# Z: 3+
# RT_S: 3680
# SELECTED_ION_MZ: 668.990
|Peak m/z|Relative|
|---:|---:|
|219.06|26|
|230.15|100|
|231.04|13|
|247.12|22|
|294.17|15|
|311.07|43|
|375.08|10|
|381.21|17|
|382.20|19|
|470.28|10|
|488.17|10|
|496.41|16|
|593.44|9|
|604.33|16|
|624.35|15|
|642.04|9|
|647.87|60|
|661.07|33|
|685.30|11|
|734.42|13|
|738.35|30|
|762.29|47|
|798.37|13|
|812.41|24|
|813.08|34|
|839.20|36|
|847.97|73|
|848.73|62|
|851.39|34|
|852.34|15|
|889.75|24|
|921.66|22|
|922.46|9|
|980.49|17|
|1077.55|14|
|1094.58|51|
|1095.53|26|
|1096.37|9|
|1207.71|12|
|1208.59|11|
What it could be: {"YM[Oxidation]ATSDLLNELNKDSFK": "99%"}
Calculated monoisotopic mass: 2003.9510 Da | Bond coverage: 13 of 16 | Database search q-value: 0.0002 | Residues the ladder does not order: S5-D6, K13-D14, F16-K17
Assignments: 847.97 y15^2, 1094.58 y9, 762.29 y13^2, 311.07 b2, 851.39 y7, 813.08 b14^2, 661.07 y11^2, 738.35 y6, 1095.53 y9+i, 812.41 y14^2, 921.66 y16^2, 382.20 b3, 381.21 y3, 980.49 y8, 604.33 y10^2, 624.35 y5, 294.17 y2, 852.34 y7+i, 1077.55 y9-NH3, 798.37 b7, 1207.71 y10, 1208.59 y10+i, 685.30 b6

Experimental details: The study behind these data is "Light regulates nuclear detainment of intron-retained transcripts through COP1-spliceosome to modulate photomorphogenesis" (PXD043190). The sample was sourced from Arabidopsis thaliana. Conditions of this sample: genotype: DCS6 overexpression (YFP tag); treatment: immunoprecipitation bait DCS6 (YFP tag). The proteins had been digested by trypsin. Fragmentation was carried out by HCD, with Orbitrap Fusion as the instrument. MS2 resolution: low (0.5 m/z tolerance).